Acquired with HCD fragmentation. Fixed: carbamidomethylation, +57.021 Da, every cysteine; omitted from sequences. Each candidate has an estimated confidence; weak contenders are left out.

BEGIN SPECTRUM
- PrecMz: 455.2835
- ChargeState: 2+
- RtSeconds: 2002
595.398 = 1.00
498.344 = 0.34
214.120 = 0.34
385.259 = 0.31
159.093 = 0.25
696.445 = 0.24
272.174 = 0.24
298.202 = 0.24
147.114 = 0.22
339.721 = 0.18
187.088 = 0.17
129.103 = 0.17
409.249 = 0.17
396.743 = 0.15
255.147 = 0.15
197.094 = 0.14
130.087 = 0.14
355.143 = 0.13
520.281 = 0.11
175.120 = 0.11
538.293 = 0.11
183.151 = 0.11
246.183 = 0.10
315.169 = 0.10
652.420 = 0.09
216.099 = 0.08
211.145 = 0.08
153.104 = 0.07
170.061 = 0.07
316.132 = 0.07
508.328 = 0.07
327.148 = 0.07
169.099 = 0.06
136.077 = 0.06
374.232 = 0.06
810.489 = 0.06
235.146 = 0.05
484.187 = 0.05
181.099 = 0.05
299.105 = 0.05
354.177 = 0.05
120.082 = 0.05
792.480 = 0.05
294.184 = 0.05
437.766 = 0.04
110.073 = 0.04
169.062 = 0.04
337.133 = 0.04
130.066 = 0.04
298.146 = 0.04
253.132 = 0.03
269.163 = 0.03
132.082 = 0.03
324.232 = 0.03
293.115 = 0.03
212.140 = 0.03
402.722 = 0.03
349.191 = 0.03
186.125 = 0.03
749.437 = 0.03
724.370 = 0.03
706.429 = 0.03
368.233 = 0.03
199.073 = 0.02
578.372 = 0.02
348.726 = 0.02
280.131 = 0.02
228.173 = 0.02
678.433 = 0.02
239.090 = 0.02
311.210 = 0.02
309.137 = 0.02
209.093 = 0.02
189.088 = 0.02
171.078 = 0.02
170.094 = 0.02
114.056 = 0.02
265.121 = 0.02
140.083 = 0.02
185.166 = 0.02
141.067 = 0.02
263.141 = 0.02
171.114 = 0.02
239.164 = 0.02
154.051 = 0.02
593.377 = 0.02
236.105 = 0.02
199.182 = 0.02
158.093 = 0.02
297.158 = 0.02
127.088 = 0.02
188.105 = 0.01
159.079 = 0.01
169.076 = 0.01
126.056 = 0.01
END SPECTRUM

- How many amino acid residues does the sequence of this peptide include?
  The peptide has 8 residues.

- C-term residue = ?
  It is arginine (R).

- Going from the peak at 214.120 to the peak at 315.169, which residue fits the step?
  A residue mass of 101.048, that of threonine (T), matches the observed gap of 101.049.

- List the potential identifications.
  VNTPILPR
ID confidence: 0.99

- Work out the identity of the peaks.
  158.093 → y1-NH3
175.120 → y1
183.151 → internal PI-CO
186.125 → a2
188.105 → internal NT-CO
197.094 → b2-NH3
211.145 → internal PI
214.120 → b2
216.099 → internal NT
255.147 → y2-NH3
272.174 → y2
297.158 → b3-H2O
298.202 → y5(2+)
315.169 → b3
324.232 → internal PIL
339.721 → y6-H2O(2+)
348.726 → y6(2+)
368.233 → y3-NH3
385.259 → y3
396.743 → y7-H2O(2+)
498.344 → y4
578.372 → y5-NH3
595.398 → y5
678.433 → y6-H2O
696.445 → y6
792.480 → y7-H2O
810.489 → y7

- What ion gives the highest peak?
  m/z: 595.398 | Ion: y5 | Description: the last 5 residues (PILPR), charge 1+

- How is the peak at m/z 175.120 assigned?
  It is y1 at m/z 175.120: the last residue (R), charge 1+.

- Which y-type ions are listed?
  y1, y2, y3, y4, y5, y6 and y7.